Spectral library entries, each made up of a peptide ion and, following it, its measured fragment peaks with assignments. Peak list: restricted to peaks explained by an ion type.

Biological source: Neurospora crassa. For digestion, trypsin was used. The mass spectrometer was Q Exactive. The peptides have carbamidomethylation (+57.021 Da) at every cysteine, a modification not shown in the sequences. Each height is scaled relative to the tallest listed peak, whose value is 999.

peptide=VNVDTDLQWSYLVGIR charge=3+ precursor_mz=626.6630
[
- peak_mz: 101.072 | intensity: 158 | assignment: imm Q
- peak_mz: 136.076 | intensity: 760 | assignment: imm Y
- peak_mz: 158.093 | intensity: 93 | assignment: y1-NH3
- peak_mz: 159.092 | intensity: 999 | assignment: imm W
- peak_mz: 175.120 | intensity: 454 | assignment: y1
- peak_mz: 186.124 | intensity: 165 | assignment: a2
- peak_mz: 197.093 | intensity: 135 | assignment: b2-NH3
- peak_mz: 214.119 | intensity: 659 | assignment: b2
- peak_mz: 288.205 | intensity: 110 | assignment: y2
- peak_mz: 313.188 | intensity: 105 | assignment: b3
- peak_mz: 328.199 | intensity: 110 | assignment: y3-NH3
- peak_mz: 332.111 | intensity: 143 | assignment: int DTD
- peak_mz: 345.225 | intensity: 371 | assignment: y3
- peak_mz: 364.187 | intensity: 70 | assignment: int SYL
- peak_mz: 427.267 | intensity: 83 | assignment: y4-NH3
- peak_mz: 444.294 | intensity: 494 | assignment: y4
- peak_mz: 557.379 | intensity: 444 | assignment: y5
- peak_mz: 644.292 | intensity: 151 | assignment: b6
- peak_mz: 720.442 | intensity: 433 | assignment: y6
- peak_mz: 807.475 | intensity: 718 | assignment: y7
- peak_mz: 993.556 | intensity: 428 | assignment: y8
]
P(correct): 99%

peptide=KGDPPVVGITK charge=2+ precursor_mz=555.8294
[
- peak_mz: 129.103 | intensity: 999 | assignment: y1-H2O
- peak_mz: 130.087 | intensity: 281 | assignment: y1-NH3
- peak_mz: 147.113 | intensity: 383 | assignment: y1
- peak_mz: 186.124 | intensity: 155 | assignment: b2
- peak_mz: 230.151 | intensity: 101 | assignment: y2-H2O
- peak_mz: 248.161 | intensity: 291 | assignment: y2
- peak_mz: 284.125 | intensity: 111 | assignment: b3-NH3
- peak_mz: 294.182 | intensity: 114 | assignment: int PPV
- peak_mz: 301.151 | intensity: 319 | assignment: b3
- peak_mz: 353.221 | intensity: 116 | assignment: int PVVG
- peak_mz: 393.252 | intensity: 113 | assignment: int PPVV
- peak_mz: 418.268 | intensity: 130 | assignment: y4
- peak_mz: 563.355 | intensity: 101 | assignment: int PPVVGI
- peak_mz: 713.454 | intensity: 100 | assignment: y7
- peak_mz: 750.416 | intensity: 116 | assignment: b8
- peak_mz: 810.512 | intensity: 413 | assignment: y8
]
P(correct): 99%

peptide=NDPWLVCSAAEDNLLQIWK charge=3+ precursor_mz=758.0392
[
- peak_mz: 102.056 | intensity: 174 | assignment: imm E
- peak_mz: 129.103 | intensity: 401 | assignment: y1-H2O
- peak_mz: 130.087 | intensity: 453 | assignment: y1-NH3
- peak_mz: 133.044 | intensity: 323 | assignment: imm C(cam)
- peak_mz: 147.113 | intensity: 563 | assignment: y1
- peak_mz: 159.092 | intensity: 541 | assignment: imm W
- peak_mz: 201.088 | intensity: 206 | assignment: int AE
- peak_mz: 202.083 | intensity: 315 | assignment: a2
- peak_mz: 230.078 | intensity: 517 | assignment: b2
- peak_mz: 242.151 | intensity: 374 | assignment: int LQ
- peak_mz: 256.146 | intensity: 445 | assignment: int PW-CO
- peak_mz: 272.177 | intensity: 194 | assignment: int WL-CO
- peak_mz: 284.140 | intensity: 989 | assignment: int PW
- peak_mz: 300.173 | intensity: 214 | assignment: int WL
- peak_mz: 301.097 | intensity: 209 | assignment: int CSA-H2O
- peak_mz: 310.104 | intensity: 177 | assignment: b3-NH3
- peak_mz: 316.165 | intensity: 167 | assignment: y2-NH3
- peak_mz: 319.109 | intensity: 294 | assignment: int CSA
- peak_mz: 327.132 | intensity: 282 | assignment: b3
- peak_mz: 333.193 | intensity: 999 | assignment: y2
- peak_mz: 343.162 | intensity: 228 | assignment: int DNL
- peak_mz: 355.235 | intensity: 254 | assignment: int LLQ
- peak_mz: 397.225 | intensity: 756 | assignment: int PWL
- peak_mz: 446.278 | intensity: 477 | assignment: y3
- peak_mz: 496.187 | intensity: 198 | assignment: b4-NH3
- peak_mz: 496.294 | intensity: 255 | assignment: int PWLV
- peak_mz: 556.327 | intensity: 177 | assignment: y4-H2O
- peak_mz: 574.337 | intensity: 409 | assignment: y4
- peak_mz: 626.295 | intensity: 674 | assignment: b5
- peak_mz: 687.422 | intensity: 587 | assignment: y5
- peak_mz: 725.362 | intensity: 545 | assignment: b6
- peak_mz: 1029.578 | intensity: 197 | assignment: y8
]
P(correct): 99%